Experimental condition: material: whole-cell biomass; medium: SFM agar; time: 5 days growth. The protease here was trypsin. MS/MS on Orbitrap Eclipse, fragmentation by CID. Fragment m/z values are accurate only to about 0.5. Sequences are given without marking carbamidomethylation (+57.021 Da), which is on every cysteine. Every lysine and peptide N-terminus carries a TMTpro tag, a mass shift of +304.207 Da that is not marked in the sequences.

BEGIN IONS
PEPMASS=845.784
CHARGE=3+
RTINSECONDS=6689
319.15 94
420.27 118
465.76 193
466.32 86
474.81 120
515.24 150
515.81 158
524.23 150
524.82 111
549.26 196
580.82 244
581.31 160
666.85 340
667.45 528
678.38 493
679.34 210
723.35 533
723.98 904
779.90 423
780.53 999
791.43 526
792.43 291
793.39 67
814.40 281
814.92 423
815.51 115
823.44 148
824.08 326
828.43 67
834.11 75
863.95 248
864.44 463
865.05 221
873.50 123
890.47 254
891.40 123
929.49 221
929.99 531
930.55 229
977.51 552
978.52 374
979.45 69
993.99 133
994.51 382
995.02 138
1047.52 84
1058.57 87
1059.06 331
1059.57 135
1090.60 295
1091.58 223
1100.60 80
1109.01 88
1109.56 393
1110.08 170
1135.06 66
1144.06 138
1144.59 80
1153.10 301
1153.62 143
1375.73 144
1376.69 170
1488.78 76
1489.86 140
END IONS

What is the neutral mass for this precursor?
(m/z − 1.00728) × 3 = 2534.330 Da.

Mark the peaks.
319.15 is y3; 420.27 is y4; 474.81 is b6²⁺; 524.23 is b7²⁺; 549.26 is y5; 580.82 is b8²⁺; 666.85 is b10²⁺; 678.38 is y6; 679.34 is y6 M+1; 723.35 is b11²⁺; 779.90 is b12²⁺; 791.43 is y7; 792.43 is y7 M+1; 823.44 is b13²⁺; 890.47 is y8; 891.40 is y8 M+1; 929.49 is b15²⁺; 930.55 is y18²⁺ or b6-H2O; 977.51 is y9; 978.52 is y9 M+1; 994.51 is b16²⁺; 1047.52 is b7 or y20²⁺; 1059.06 is b17²⁺; 1090.60 is y10; 1091.58 is y10 M+1; 1109.56 is b18²⁺; 1153.10 is b19²⁺; 1375.73 is y13; 1488.78 is y14

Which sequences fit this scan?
{"HAYGNTVLGDLLSVLEETSGR": "very high, 99%"}

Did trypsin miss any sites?
It has none.

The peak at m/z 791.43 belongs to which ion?
What appears at m/z 791.43 is y7, namely the last 7 residues (LEETSGR), charge 1+.

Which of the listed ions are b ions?
b6, b7, b8, b10, b11, b12, b13, b15, b16, b17, b18 and b19.

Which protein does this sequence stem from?
Aminopeptidase N (KY5_2765, A0A291Q8I6), residues 422 to 442.